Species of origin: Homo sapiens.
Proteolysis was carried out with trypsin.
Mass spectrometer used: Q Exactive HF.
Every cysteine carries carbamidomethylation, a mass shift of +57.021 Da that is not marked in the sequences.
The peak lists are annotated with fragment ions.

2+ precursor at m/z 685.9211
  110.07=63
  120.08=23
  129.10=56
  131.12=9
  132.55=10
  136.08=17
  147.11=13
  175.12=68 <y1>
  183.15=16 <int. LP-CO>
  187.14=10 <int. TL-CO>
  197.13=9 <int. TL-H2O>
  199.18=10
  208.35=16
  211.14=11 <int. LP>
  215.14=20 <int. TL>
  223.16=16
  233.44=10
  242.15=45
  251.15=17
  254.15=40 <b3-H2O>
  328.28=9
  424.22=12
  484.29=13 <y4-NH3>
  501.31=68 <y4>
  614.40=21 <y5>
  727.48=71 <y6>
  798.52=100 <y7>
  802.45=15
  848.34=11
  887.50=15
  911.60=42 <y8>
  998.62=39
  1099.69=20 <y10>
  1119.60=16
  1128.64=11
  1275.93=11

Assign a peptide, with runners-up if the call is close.
GTLTSLALLPTKR (99%)

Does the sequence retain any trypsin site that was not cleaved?
Yes: after K12 (1 in all).

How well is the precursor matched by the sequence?
Expected m/z 685.9219; deviation -1.2 ppm.